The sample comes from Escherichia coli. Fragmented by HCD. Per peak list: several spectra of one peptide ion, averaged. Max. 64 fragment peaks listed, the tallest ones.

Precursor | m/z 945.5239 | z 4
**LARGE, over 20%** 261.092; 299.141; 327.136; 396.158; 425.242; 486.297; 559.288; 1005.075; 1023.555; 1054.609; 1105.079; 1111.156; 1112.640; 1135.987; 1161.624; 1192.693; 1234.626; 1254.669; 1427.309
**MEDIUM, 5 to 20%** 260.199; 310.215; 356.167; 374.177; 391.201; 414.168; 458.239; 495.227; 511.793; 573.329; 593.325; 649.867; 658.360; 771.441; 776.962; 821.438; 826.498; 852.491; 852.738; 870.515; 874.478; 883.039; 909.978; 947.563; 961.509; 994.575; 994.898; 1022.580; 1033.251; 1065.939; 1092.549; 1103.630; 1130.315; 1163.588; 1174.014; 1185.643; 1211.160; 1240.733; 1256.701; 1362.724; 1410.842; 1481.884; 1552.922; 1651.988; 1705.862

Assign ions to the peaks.
b2	261.09
y20++	1054.61
y31+++	1135.99
y26++	1427.31
y19++	1005.08
y22++	1192.69
y21++	1111.16
y5	559.29
int. PIVD	425.24
b9	1023.56
y10	1112.64
y13	1410.84
y16++	826.50
y29+++	1065.94
y11	1240.73
b3	374.18
y15	1552.92
int. PIV	310.22
y23++	1256.70
y7	771.44
y8-H2O	852.49
y14	1481.88
y18++	947.56
y27+++ 13C	994.90
y15++	776.96
y4	458.24
y8	870.52
y17++	883.04
y6	658.36
y27+++	994.58
y16	1651.99
b3-H2O	356.17
y30+++	1103.63

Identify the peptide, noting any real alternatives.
{"EMLPIVDKPMIQYIVDEIVAAGIKEIVLVTHSSK": "confident, 99%"}

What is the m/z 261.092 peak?
m/z 261.092 is identified as b2, representing the first 2 residues (EM), charge 1+.

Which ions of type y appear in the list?
y4, y5, y6, y7, y8, y10, y11, y13, y14, y15, y16, y17, y18, y19, y20, y21, y22, y23, y26, y27, y29, y30 and y31.

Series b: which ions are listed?
b2, b3 and b9.